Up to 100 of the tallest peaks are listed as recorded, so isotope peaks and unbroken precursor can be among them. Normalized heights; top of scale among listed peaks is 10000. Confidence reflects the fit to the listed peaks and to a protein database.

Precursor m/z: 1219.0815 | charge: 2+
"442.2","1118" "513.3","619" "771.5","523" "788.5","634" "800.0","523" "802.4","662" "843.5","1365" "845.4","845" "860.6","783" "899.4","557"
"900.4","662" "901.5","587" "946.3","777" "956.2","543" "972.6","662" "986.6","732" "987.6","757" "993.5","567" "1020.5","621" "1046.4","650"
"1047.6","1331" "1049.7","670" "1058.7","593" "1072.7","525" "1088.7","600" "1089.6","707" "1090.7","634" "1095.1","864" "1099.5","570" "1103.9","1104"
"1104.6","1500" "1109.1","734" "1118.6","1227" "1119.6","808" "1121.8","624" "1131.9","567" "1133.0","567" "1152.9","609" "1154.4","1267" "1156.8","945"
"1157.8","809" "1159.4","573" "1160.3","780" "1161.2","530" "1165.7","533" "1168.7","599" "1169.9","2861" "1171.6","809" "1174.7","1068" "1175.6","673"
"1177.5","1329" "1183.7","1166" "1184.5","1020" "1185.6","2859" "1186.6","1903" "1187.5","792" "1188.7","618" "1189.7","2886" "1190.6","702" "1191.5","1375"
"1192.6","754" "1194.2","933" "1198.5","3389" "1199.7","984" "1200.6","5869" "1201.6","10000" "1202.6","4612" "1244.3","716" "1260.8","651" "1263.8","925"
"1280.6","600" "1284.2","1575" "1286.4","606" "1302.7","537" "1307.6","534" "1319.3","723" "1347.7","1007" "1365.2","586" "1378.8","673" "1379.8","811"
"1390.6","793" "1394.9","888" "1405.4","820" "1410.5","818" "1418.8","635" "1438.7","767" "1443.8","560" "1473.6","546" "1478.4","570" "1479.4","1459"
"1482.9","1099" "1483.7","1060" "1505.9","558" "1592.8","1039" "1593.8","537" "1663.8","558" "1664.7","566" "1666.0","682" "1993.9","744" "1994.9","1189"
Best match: DDPSNSSAASSASAAATTGAAGTSLLR - confident
PTMs: none; Chemical formula: C96H161N31O43; Precursor mass error: +4.9 ppm; Explained intensity: 19%; Neutral mass: 2436.148 Da; Stretches of unproven order: D1-A8, T17-G19, A20-R27
Fragment assignments: y8 (788.5), y11 +TTG (1047.6), y12 +A (1118.6), y13 +A (1189.7), y14 +A (1260.8), y15 +S (1347.7), y16 +A (1418.8), y17 +S (1505.9), y18 +S (1592.8), y19 +A (1663.8), b9 (845.4), b13 (1177.5), b16 +AAA (1390.6), y8-NH3 (771.5), y13-H2O (1171.6), y25-H2O++ (1095.1), b13-H2O (1159.4), b15-NH3 (1302.7), b17-H2O (1473.6), y12 isotope (1119.6), y13 isotope (1190.6), y18 isotope (1593.8), y19 isotope (1664.7)

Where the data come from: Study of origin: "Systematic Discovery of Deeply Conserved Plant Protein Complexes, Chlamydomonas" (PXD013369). Taxonomy: Chlamydomonas reinhardtii. The sample: run type: fraction series; material: whole cells; fraction: 50. Protein digestion was performed with trypsin. Fragmentation method: CID. Fragment masses are of low resolution, good to about 0.5 m/z.